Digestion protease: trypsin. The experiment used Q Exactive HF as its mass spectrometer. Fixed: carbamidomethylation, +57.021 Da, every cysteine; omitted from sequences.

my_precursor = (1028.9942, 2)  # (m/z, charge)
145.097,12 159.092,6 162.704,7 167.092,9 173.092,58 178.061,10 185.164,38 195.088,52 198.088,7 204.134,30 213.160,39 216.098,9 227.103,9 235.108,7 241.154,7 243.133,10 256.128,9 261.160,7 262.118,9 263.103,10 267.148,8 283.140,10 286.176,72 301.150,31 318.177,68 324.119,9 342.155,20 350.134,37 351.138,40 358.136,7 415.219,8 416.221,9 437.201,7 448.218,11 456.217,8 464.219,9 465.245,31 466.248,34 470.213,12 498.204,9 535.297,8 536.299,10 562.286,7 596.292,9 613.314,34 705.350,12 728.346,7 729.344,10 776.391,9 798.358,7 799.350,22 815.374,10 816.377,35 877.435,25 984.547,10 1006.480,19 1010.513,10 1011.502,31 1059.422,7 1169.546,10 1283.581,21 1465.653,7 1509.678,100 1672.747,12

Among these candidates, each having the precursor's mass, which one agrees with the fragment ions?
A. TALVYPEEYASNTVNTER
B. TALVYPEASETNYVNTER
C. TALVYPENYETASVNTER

Choose C, TALVYPENYETASVNTER. Matched ions (b and y): 5 for A, 5 for B and 10 for C.

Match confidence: 99%
Fragment assignments:
705.350: y6
776.391: y7 +A
877.435: y8 +T
1006.480: y9 +E
1169.546: y10 +Y
1283.581: y11 +N
1509.678: y13 +PE
1672.747: y14 +Y
173.092: b2 +TA
286.176: b3 +L
145.097: a2
283.140: internal SVN-H2O
301.150: internal SVN